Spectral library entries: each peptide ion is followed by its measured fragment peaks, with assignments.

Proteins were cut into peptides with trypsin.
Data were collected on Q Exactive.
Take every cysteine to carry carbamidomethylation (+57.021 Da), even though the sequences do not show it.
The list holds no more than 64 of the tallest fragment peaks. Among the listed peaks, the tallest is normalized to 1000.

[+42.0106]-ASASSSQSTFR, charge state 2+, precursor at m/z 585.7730
• 157.0605 22 internal-SS-18
• 158.0922 28 y(1)-17
• 159.0765 65 internal-SA
• 173.0926 10 a(2)
• 175.0710 19 internal-SS
• 175.1188 110 y(1)
• 183.0762 272 b(2)-18
• 198.0868 10 internal-SQ-18
• 201.0869 167 b(2)
• 201.1231 19
• 216.0977 27 internal-SQ
• 226.1184 138
• 228.0975 65 internal-SAS-18
• 244.1292 21 a(3)
• 246.1086 42 internal-SAS
• 254.1132 260 b(3)-18
• 272.1239 114 b(3)
• 297.1188 10
• 305.1605 54 y(2)-17
• 322.1878 69 y(2)
• 323.1349 21
• 341.1452 77 b(4)-18
• 341.2172 11
• 359.1564 28 b(4)
• 406.2069 10 y(3)-17
• 423.2350 55 y(3)
• 428.1797 25 b(5)-18
• 493.2430 27 y(4)-17
• 510.2663 247 y(4)
• 620.3070 25
• 621.3021 75 y(5)-17
• 638.3248 166 y(5)
• 661.3679 33
• 707.3452 14 y(6)-18
• 708.3294 45 y(6)-17
• 725.3557 421 y(6)
• 776.3605 39
• 782.3796 12
• 794.3814 42 y(7)-18
• 795.3739 49
• 812.3885 617 y(7)
• 846.3895 11
• 855.3984 13
• 863.3913 115
• 869.4006 12
• 880.4854 11
• 881.4063 87 y(8)-18
• 882.3993 92 y(8)-17
• 899.4200 1000 y(8)
• 909.4087 31
• 970.4530 116 y(9)
• 1021.4838 26
• 1057.4810 13 y(10)
• 1094.5923 11
Estimated confidence: firm, 99%

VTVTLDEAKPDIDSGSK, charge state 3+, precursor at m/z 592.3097
• 155.1178 38
• 169.1338 76
• 173.0922 97
• 173.1285 399 a(2)
• 175.1192 126
• 183.1129 201 b(2)-18
• 185.1648 381
• 187.1442 170 internal-TL-28
• 197.1276 36 internal-TL-18
• 200.1396 68 internal-AK
• 201.1236 349 b(2)
• 209.1036 73
• 210.0260 87
• 213.0879 67 internal-PD
• 213.1598 227
• 215.1390 154 internal-TL
• 217.0819 31 internal-DE-28
• 229.1189 83 internal-LD
• 234.1454 87 y(2)
• 239.0949 48
• 245.0768 122 internal-DE
• 251.1508 81
• 282.1823 43 b(3)-18
• 284.1601 147 internal-TVT-18
• 285.0100 236
• 291.1666 38 y(3)
• 299.0621 89
• 302.1702 100 internal-TVT
• 316.1127 46 internal-DEA
• 328.1628 86
• 330.1667 46 internal-TLD
• 355.0703 285
• 355.1966 74
• 358.1603 49 internal-LDE
• 373.2121 30
• 378.1989 288 y(4)
• 390.2129 31
• 441.1979 107 internal-PDID
• 519.2712 36
• 530.2417 35
• 585.3746 41
• 594.0120 39
• 606.3081 142 y(6)
• 608.2760 31
• 612.3091 34
• 618.3388 38
• 644.2676 96
• 667.2798 31
• 722.3379 40
• 738.3596 52 y(14)^2+
• 751.3788 34
• 757.3457 39
• 779.3797 79 y(15)-17^2+
• 786.4248 165
• 811.4102 59 b(8)-18
• 818.3893 1000 y(8)
• 840.3973 50
• 851.4131 54
• 854.4279 49
• 947.4755 42
• 969.4616 79
• 1017.5264 53 y(10)
• 1146.5494 44 y(11)
• 1261.5850 123 y(12)
Estimated confidence: firm, 99%

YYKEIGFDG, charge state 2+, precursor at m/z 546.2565
• 155.0810 44
• 156.0288 310
• 173.0557 245 y(2)-18
• 175.1190 318
• 177.1021 404
• 187.1433 84
• 191.0659 426 y(2)
• 197.1284 132
• 199.1804 415
• 201.1230 43
• 202.1071 468
• 205.0972 205
• 215.1386 171
• 225.1235 88
• 227.1753 129
• 231.1490 84
• 240.1348 218
• 243.1333 136
• 249.0969 47
• 254.1170 88
• 258.1447 185
• 263.1013 184
• 265.1187 80
• 274.1857 42
• 286.1379 43
• 292.1656 164
• 299.1390 870 a(2)
• 315.1655 154
• 320.1248 159 y(3)-18
• 327.1319 94 b(2)
• 353.2173 90 internal-KEI-18
• 371.2287 135 internal-KEI
• 399.2213 106
• 416.2983 102
• 421.2064 194 internal-YKE
• 428.2501 139 internal-KEIG
• 433.1858 41
• 433.2083 105 internal-IGFD
• 455.2625 45
• 472.2874 407
• 508.2418 43 y(5)
• 529.3115 59
• 531.3253 145
• 557.3010 42
• 566.2635 65 b(4)-18
• 573.3335 258
• 575.3199 190
• 584.2714 277 b(4)
• 660.3433 61
• 679.3275 53
• 690.3427 299
• 692.3695 50
• 694.3866 56
• 736.3942 474
• 738.3871 55
• 754.3813 82 b(6)
• 765.3781 304 y(7)
• 821.4272 70
• 847.4334 172
• 865.4402 1000
• 875.4861 46
• 901.4393 53 b(7)
• 928.4278 49 y(8)
• 929.4496 49
Estimated confidence: firm, 98%

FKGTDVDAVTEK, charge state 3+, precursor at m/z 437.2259
• 159.0762 96
• 169.1332 101
• 171.1488 434
• 173.1282 106
• 175.1190 1000
• 183.1128 95
• 183.1490 97
• 187.1075 103
• 187.1441 304
• 197.1286 211
• 199.1072 104
• 199.1442 286
• 201.1238 230
• 210.0249 106
• 215.1395 108
• 217.0815 90
• 226.1179 192
• 233.1646 349
• 240.1342 281
• 244.1292 73
• 250.1625 63
• 256.0945 65
• 257.1947 71
• 258.1439 452 y(2)-18
• 260.1962 130
• 261.1597 97
• 272.1702 81
• 274.1884 73
• 276.1703 64 b(2)
• 286.1472 62
• 299.1595 222
• 303.2118 67
• 306.1183 75
• 315.1641 310
• 329.1480 63
• 331.2325 78
• 373.1799 94 b(7)-18^2+
• 377.2039 698 y(3)
• 387.1862 64 internal-DAVT
• 390.2095 123
• 410.2861 241
• 418.7630 93
• 430.1907 80
• 455.2570 73
• 475.2633 288
• 476.2711 461 y(4)
• 487.2607 947
• 497.3105 103
• 522.3123 104
• 547.3077 146 y(5)
• 549.2660 495 b(5)
• 574.3298 112
• 588.3361 118
• 598.2982 93
• 615.3212 297
• 648.3318 82 b(6)
• 659.3668 562
• 662.3343 234 y(6)
• 673.4006 517
• 697.3690 120
• 760.4252 580
• 761.4162 172
• 769.5995 103
• 791.7544 97
Estimated confidence: firm, 99%